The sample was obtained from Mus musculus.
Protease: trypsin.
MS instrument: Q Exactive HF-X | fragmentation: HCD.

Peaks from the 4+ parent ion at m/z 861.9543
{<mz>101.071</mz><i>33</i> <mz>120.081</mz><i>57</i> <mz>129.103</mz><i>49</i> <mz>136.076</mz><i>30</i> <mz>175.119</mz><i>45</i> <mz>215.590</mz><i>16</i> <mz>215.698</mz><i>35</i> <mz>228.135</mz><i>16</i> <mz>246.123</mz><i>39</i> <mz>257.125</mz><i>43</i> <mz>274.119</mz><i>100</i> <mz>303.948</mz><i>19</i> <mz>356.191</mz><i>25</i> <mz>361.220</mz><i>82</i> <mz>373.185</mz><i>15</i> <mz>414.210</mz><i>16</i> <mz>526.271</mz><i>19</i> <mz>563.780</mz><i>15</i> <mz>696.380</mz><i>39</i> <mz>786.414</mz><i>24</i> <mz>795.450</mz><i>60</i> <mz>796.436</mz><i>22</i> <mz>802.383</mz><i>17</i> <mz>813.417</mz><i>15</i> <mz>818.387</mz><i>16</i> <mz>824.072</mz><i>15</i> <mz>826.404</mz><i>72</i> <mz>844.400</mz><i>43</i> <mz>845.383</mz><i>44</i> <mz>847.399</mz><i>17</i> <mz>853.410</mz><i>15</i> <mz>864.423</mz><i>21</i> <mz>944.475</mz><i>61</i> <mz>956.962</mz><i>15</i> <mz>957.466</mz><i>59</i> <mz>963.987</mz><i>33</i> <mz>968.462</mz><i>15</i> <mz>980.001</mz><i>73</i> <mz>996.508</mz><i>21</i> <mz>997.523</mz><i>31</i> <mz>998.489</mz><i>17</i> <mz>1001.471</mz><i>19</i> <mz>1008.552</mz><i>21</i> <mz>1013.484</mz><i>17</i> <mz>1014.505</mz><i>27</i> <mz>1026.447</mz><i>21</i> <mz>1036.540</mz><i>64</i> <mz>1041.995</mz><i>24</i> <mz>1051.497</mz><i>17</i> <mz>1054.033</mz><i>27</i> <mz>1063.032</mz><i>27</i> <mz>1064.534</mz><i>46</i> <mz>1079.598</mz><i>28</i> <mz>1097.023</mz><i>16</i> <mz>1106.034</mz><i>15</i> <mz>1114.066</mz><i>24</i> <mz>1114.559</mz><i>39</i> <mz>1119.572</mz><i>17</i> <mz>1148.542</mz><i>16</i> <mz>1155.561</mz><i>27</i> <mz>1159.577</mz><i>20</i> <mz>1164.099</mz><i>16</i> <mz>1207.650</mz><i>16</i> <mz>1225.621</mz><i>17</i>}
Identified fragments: 101.071: imm Q, 120.081: imm F, 136.076: imm Y, 175.119: y1, 526.271: y4, 563.780: b9(2+), 696.380: y6, 786.414: b13(2+), 795.450: y7, 963.987: b16(2+), 998.489: b8, 1008.552: y9, 1054.033: b18-18(2+), 1063.032: b18(2+), 1079.598: y10, 1119.572: b19(2+), 1207.650: y11, 1225.621: b10
Peptide call: LQDHYVELQVFKAPEEPTIQANVVGIHVDR (highly likely, 90%)
Modifications: none
Formula: C155H242N42O47
Mass error: +1.3 ppm
Share of listed intensity explained: 27%
Cleavages seen: 13 of 29
From protein: Cell surface glycoprotein MUC18 (Mcam, Q8R2Y2)
Taxon: Mus musculus